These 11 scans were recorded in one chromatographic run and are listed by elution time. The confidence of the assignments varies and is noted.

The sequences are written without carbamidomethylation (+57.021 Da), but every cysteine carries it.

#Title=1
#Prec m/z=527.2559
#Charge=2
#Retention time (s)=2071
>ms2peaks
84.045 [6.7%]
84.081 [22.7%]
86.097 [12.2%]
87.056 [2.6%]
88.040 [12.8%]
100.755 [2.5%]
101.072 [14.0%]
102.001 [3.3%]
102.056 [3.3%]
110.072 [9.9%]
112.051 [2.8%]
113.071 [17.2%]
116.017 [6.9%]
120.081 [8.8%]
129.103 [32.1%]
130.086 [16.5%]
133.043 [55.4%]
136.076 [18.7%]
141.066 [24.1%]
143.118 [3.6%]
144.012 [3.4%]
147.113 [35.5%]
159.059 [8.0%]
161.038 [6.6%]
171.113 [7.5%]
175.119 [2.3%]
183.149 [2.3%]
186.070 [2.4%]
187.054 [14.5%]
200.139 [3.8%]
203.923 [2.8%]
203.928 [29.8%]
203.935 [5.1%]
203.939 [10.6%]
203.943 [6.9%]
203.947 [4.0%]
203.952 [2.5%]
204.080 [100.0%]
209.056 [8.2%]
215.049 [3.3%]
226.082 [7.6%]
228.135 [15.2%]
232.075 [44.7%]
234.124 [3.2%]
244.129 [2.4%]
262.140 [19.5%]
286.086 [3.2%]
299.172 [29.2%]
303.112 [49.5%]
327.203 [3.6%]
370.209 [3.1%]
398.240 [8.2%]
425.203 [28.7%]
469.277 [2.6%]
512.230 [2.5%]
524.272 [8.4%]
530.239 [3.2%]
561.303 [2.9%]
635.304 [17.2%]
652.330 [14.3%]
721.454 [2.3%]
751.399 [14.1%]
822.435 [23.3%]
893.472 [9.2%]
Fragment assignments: {"immonium Q-NH3": 84.045, "immonium K-NH3": 84.081, "immonium D": 88.040, "immonium Q": 101.072, "y1-H2O": 129.103, "y1-NH3": 130.086, "a1": 133.043, "immonium Y": 136.076, "int(AV-CO)": 143.118, "y1": 147.113, "int(AV)": 171.113, "int(VQ-CO)": 200.139, "a2": 204.080, "int(VQ)": 228.135, "b2": 232.075, "y2-H2O": 244.129, "y2": 262.140, "int(AVQ)": 299.172, "b3": 303.112, "int(VQV)": 327.203, "int(AAVQ)": 370.209, "int(AVQV)": 398.240, "y3": 425.203, "b5-H2O": 512.230, "y4": 524.272, "b5": 530.239, "y5-NH3": 635.304, "y5": 652.330, "y6": 751.399, "y7": 822.435, "y8": 893.472}
Likeliest peptide: CAAVQVYDK, probability 0.99
Matched intensity: 73% | Order not shown by the fragments: none

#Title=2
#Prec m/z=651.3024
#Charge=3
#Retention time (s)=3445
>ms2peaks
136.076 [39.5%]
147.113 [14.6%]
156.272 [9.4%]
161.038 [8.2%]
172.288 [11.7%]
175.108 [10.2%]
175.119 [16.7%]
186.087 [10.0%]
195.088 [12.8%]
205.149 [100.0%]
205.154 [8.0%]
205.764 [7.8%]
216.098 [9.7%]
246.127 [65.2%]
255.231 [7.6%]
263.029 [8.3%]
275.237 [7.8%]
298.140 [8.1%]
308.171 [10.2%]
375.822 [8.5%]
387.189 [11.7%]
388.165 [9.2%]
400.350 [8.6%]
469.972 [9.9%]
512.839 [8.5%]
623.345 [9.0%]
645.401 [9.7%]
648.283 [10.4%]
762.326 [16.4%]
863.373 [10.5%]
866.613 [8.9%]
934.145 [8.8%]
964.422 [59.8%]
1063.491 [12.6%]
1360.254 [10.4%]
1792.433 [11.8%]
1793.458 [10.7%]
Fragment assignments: {"y1": 147.113, "a2": 246.127, "y3-NH3": 387.189, "b3": 388.165, "y5": 648.283, "y6": 762.326, "y7": 863.373, "y8": 964.422, "y9": 1063.491}
Likeliest peptide: CINSLDSVVTTNEDQEK, probability 0.90
Matched intensity: 35% | Order not shown by the fragments: C1-N3, S4-V8, E13-E16

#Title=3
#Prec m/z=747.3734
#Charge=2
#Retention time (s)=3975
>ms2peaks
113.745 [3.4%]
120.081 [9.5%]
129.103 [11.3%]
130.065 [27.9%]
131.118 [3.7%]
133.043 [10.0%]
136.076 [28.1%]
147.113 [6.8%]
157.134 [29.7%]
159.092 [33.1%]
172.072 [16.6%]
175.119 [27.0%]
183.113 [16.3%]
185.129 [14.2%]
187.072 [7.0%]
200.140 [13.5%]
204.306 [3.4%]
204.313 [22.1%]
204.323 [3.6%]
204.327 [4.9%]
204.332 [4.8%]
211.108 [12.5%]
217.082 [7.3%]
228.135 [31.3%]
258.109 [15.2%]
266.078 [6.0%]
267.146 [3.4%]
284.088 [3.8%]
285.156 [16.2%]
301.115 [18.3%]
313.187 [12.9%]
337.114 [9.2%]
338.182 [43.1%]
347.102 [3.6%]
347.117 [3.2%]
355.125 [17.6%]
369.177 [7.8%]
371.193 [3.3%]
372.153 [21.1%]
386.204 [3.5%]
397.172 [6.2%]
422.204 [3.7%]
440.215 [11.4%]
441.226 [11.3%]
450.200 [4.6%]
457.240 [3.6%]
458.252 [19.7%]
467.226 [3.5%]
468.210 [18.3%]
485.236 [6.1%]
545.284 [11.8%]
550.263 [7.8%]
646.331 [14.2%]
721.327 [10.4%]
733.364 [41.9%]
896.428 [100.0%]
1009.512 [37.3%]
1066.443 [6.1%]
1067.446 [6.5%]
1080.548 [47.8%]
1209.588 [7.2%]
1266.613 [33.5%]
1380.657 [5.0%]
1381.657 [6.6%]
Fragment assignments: {"immonium Y": 136.076, "int(AI-CO)": 157.134, "immonium W": 159.092, "int(NG)": 172.072, "y1": 175.119, "int(AI)": 185.129, "int(GE)": 187.072, "a2": 200.140, "b2-NH3": 211.108, "b2": 228.135, "int(GEA)": 258.109, "b3-H2O": 267.146, "b3": 285.156, "int(NGE)": 301.115, "int(GEAI)": 371.193, "int(NGEA)": 372.153, "b4-NH3": 397.172, "y3-NH3": 441.226, "a5": 457.240, "y3": 458.252, "b5-H2O": 467.226, "b5-NH3": 468.210, "b5": 485.236, "y4": 545.284, "y5": 646.331, "y6": 733.364, "y7": 896.428, "y8": 1009.512, "y9": 1080.548, "y10": 1209.588, "y11": 1266.613, "y12": 1380.657, "y12 iso1": 1381.657}
Likeliest peptide: INGEAIYSTSPWR, probability 0.99
Matched intensity: 69% | Order not shown by the fragments: P11-W12

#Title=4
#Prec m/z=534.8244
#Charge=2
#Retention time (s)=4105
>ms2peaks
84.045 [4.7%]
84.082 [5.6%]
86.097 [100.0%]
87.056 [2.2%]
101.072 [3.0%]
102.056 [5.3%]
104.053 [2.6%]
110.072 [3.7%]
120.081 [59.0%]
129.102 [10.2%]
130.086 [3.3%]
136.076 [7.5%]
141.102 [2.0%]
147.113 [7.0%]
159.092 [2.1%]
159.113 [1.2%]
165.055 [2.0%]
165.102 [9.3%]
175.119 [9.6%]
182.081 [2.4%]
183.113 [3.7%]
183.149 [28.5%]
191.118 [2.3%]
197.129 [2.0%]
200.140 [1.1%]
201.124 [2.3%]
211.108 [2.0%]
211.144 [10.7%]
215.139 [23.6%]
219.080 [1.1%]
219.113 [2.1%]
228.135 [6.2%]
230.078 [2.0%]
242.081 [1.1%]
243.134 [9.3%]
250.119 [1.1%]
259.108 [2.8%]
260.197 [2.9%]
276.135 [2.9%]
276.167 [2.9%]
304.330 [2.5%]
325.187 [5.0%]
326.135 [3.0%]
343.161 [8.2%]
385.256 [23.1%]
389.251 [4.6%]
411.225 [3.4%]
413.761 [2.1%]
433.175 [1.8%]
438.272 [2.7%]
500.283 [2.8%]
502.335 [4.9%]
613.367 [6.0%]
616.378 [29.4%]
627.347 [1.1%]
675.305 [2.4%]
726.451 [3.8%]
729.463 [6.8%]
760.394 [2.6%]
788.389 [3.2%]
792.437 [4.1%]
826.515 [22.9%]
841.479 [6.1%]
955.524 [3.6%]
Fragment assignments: {"immonium E-H2O": 84.045, "immonium L/I": 86.097, "immonium N": 87.056, "immonium E": 102.056, "y1": 175.119, "int(PI-CO)": 183.149, "int(IN-CO)": 200.140, "int(PI)": 211.144, "a2": 215.139, "int(IN)": 228.135, "b2": 243.134, "y2": 276.167, "int(PIN)": 325.187, "y3": 389.251, "y7^2": 413.761, "int(PINI)": 438.272, "y4": 502.335, "y5": 616.378, "y6": 729.463, "y7": 826.515}
Likeliest peptide: LEPINIITR, probability 0.99
Matched intensity: 55% | Order not shown by the fragments: L1-E2

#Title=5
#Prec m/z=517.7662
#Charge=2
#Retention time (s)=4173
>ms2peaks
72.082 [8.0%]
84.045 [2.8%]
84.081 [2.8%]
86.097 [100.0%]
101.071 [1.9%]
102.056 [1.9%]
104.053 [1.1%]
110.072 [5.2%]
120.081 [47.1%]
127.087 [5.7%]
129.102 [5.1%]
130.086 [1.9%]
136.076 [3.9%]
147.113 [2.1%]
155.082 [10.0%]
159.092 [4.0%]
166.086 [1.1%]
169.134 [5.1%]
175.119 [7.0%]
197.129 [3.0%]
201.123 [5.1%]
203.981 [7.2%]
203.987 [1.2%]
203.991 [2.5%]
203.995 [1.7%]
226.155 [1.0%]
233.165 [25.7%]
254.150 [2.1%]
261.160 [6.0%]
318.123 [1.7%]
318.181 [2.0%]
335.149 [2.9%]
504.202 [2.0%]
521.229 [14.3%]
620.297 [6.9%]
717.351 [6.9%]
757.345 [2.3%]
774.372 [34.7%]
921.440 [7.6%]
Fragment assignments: {"immonium V": 72.082, "immonium L/I": 86.097, "immonium F": 120.081, "int(GP-CO)": 127.087, "int(GP)": 155.082, "immonium W": 159.092, "int(PV-CO)": 169.134, "y1": 175.119, "int(PV)": 197.129, "a2": 233.165, "int(GPV)": 254.150, "b2": 261.160, "y2-NH3": 318.123, "b3": 318.181, "y2": 335.149, "y3-NH3": 504.202, "y3": 521.229, "y4": 620.297, "y5": 717.351, "y6-NH3": 757.345, "y6": 774.372, "y7": 921.440}
Likeliest peptide: IFGPVWCR, probability 0.99
Matched intensity: 86% | Order not shown by the fragments: none

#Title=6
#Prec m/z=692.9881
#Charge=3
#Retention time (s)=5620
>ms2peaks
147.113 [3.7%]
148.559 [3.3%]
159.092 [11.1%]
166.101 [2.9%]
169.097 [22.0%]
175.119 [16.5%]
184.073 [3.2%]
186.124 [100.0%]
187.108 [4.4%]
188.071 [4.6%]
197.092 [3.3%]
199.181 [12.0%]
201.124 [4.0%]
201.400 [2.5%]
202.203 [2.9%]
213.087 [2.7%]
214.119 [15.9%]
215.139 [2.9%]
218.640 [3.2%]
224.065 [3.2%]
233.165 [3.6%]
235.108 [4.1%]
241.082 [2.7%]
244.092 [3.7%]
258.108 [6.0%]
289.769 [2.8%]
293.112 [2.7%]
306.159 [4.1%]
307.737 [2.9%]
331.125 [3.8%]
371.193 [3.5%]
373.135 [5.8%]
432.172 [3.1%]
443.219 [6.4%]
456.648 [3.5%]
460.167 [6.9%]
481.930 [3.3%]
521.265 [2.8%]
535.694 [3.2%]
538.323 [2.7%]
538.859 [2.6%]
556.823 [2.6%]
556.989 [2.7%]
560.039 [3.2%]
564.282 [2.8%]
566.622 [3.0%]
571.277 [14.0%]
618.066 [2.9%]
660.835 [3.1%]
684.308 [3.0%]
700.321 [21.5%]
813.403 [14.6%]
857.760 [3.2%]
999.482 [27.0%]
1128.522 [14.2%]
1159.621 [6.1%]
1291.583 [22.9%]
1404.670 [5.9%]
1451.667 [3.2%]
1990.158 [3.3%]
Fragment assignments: {"immonium W": 159.092, "int(VS-H2O)": 169.097, "y1": 175.119, "a2": 186.124, "int(VS)": 187.108, "b2-NH3": 197.092, "b2": 214.119, "int(DQ)": 244.092, "int(QE)": 258.108, "int(YE)": 293.112, "y2": 306.159, "int(SDQ)": 331.125, "int(QEL)": 371.193, "int(DQE)": 373.135, "y3": 443.219, "int(SDQE)": 460.167, "y4": 571.277, "y5": 700.321, "y6": 813.403, "y7": 999.482, "y8": 1128.522, "y9": 1291.583, "y10": 1404.670}
Likeliest peptide: NVSDQELYEWIEQHMR, probability 0.99
Matched intensity: 72% | Order not shown by the fragments: N1-V2, S3-E6

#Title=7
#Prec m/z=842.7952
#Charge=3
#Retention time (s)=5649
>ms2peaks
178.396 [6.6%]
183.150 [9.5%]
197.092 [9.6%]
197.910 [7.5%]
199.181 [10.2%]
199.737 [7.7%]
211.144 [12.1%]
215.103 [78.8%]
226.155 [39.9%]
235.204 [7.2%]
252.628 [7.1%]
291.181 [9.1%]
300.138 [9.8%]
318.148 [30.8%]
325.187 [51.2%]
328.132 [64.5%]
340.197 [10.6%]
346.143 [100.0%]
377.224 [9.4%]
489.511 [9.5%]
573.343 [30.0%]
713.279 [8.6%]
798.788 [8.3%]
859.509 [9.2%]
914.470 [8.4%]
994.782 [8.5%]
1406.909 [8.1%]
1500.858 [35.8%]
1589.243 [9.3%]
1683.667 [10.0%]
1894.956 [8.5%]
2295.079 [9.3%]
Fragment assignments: {"int(PL-CO)": 183.150, "b2-H2O": 197.092, "int(PL)": 211.144, "b2": 215.103, "int(PK)": 226.155, "a3": 318.148, "int(PLN)": 325.187, "b3-H2O": 328.132, "int(NPK)": 340.197, "b3": 346.143, "y3": 377.224, "y5": 573.343, "y8": 859.509, "y14": 1500.858}
Likeliest peptide: (ac)-ATMMPLNPKPFLNGLTGKPVMVK, probability 0.90
Matched intensity: 76% | Order not shown by the fragments: A1-T2, M4-K9, P10-L15, T16-K18, P19-V20, M21-K23

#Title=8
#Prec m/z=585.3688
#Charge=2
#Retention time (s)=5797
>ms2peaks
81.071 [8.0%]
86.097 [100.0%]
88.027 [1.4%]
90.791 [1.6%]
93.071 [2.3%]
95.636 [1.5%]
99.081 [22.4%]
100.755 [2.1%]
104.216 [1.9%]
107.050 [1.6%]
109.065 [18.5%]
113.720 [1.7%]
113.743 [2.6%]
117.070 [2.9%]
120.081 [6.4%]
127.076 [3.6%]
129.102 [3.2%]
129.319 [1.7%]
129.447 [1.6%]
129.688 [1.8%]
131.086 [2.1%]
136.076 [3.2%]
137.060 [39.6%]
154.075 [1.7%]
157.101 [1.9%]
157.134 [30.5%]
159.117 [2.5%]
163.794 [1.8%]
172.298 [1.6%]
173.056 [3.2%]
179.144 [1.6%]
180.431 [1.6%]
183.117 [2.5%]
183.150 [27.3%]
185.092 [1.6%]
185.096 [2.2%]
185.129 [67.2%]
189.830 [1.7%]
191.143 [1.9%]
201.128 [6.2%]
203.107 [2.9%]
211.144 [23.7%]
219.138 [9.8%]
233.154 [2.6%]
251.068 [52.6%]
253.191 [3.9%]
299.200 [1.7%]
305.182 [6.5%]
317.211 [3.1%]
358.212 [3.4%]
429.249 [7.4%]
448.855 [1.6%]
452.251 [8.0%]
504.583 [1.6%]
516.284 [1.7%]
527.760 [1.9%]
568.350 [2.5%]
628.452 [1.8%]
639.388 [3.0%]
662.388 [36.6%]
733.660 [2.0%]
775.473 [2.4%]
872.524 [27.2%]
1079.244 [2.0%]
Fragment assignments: {"immonium L/I": 86.097, "immonium F": 120.081, "y1-H2O": 129.102, "a2": 157.134, "int(LP-CO)": 183.150, "b2": 185.129, "int(LP)": 211.144, "y3": 305.182, "int(PLF)": 358.212, "int(PLFA)": 429.249, "y4": 452.251, "int(PLFAS)": 516.284, "int(PLPLF)": 568.350, "int(PLPLFA)": 639.388, "y6": 662.388, "y7": 775.473, "y8": 872.524}
Likeliest peptide: IALPLPLFASK, probability 0.99
Matched intensity: 60% | Order not shown by the fragments: I1-A2, P6-L7, A9-K11

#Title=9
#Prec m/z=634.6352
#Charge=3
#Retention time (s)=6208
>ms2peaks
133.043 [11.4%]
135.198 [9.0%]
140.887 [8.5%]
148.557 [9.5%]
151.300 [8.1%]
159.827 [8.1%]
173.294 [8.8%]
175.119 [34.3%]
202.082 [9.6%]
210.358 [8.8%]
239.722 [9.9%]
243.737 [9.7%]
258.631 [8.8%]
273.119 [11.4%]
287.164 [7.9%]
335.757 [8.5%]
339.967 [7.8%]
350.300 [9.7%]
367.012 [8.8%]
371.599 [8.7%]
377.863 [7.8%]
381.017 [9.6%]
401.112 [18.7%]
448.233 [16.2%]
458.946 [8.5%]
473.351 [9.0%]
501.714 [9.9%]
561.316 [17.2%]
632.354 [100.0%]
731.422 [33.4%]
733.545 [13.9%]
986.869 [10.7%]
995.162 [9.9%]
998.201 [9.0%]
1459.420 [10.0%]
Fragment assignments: {"immonium C(cam)": 133.043, "y1": 175.119, "int(SN)": 202.082, "int(SNA)": 273.119, "b3-H2O": 401.112, "y4": 448.233, "y5": 561.316, "y6": 632.354, "y7": 731.422}
Likeliest peptide: EECFSFVSNAVALAMAR, probability 0.90
Matched intensity: 51% | Order not shown by the fragments: E1-A10, A14-A16

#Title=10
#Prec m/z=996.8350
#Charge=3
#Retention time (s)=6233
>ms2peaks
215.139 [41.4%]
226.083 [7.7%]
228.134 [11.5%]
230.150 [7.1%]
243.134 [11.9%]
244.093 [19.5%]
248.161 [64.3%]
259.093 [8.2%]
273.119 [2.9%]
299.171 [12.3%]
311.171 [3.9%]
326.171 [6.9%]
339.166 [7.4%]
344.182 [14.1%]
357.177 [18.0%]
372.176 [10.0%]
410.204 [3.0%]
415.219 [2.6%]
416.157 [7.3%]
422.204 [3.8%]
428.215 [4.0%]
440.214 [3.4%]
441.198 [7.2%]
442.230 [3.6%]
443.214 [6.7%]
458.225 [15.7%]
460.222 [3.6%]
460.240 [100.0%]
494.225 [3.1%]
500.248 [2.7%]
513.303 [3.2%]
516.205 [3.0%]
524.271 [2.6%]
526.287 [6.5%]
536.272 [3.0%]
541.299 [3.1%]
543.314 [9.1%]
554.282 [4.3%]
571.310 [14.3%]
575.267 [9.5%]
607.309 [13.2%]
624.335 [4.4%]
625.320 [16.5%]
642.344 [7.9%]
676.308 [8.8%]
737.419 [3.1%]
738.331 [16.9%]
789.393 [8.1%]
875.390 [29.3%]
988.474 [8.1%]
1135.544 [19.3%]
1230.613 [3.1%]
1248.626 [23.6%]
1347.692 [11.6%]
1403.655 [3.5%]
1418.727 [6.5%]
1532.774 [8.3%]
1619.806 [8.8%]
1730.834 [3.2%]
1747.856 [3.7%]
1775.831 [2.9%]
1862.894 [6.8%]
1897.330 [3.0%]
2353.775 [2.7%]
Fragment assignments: {"b2": 215.139, "int(EN-H2O)": 226.083, "int(NL)": 228.134, "y2-H2O": 230.150, "int(LE)": 243.134, "int(EN)": 244.093, "y2": 248.161, "int(EE)": 259.093, "int(SNA)": 273.119, "int(NLA)": 299.171, "b3-H2O": 326.171, "int(LEN-H2O)": 339.166, "b3": 344.182, "int(LEN)": 357.177, "int(LEE)": 372.176, "int(HYD)": 416.157, "int(ENLA)": 428.215, "b4-H2O": 440.214, "b4-NH3": 441.198, "y4-H2O": 442.230, "y4-NH3": 443.214, "b4": 458.225, "y4": 460.240, "a5": 543.314, "b5-NH3": 554.282, "b5": 571.310, "y5": 575.267, "b6-H2O": 624.335, "b6-NH3": 625.320, "b6": 642.344, "b7-H2O": 737.419, "y6": 738.331, "y7": 875.390, "y8": 988.474, "y9": 1135.544, "y10-H2O": 1230.613, "y10": 1248.626, "y11": 1347.692, "y12": 1418.727, "y13": 1532.774, "y14": 1619.806, "y15-NH3": 1730.834, "y15": 1747.856, "y16": 1862.894}
Likeliest peptide: TLENLALEEIDQSNAVLFIHYDPDTK, probability 0.99
Matched intensity: 88% | Order not shown by the fragments: T1-L2, L7-I10, P23-D24, T25-K26

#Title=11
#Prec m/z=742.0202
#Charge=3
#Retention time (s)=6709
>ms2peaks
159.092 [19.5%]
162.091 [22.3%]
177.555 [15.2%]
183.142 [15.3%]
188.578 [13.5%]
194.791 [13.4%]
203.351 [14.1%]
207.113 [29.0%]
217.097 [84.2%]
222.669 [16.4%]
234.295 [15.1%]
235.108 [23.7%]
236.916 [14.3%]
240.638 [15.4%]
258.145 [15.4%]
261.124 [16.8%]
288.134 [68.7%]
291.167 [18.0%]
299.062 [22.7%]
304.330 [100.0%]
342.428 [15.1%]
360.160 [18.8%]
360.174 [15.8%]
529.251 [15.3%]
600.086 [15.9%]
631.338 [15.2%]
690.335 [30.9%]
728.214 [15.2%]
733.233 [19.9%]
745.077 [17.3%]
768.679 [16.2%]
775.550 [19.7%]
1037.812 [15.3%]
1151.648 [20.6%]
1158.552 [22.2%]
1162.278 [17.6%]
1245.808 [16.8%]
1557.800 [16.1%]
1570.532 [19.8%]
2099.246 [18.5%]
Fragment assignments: {"immonium W": 159.092, "a2": 207.113, "b2-H2O": 217.097, "b2": 235.108, "b3-H2O": 288.134, "y7": 690.335, "y11": 1158.552}
Likeliest peptide: FSAFDLAWQSLHMAAAAACR, probability 0.60

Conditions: Proteolytic enzyme: trypsin. Instrument = Q Exactive.